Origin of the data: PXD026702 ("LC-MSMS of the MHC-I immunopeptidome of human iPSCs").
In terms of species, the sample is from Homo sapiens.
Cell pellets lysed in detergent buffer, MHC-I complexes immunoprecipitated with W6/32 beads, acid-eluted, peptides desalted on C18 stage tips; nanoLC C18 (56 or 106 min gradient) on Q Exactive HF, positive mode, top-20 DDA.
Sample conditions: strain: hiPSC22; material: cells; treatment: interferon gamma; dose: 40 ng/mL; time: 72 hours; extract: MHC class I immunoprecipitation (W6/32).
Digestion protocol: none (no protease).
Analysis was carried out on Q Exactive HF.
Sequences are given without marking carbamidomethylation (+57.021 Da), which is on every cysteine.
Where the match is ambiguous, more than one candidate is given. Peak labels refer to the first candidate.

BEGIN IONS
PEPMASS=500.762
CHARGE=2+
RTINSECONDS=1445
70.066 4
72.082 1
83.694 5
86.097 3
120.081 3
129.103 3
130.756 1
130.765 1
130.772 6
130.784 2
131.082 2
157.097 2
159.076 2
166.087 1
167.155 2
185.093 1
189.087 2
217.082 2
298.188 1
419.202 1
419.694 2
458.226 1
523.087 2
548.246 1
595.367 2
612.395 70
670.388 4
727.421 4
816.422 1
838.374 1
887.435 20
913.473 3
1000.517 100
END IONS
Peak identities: 70.066 = P immonium, 86.097 = L/I immonium, 189.087 = a2, 217.082 = b2, 298.188 = y5-NH3²⁺, 595.367 = y5-NH3, 612.395 = y5, 913.473 = y8, 1000.517 = precursor
Sequences that fit: {"SEDGARPRL": 0.15, "SEGDARPRL": 0.10}
These differ by one swap of neighbours.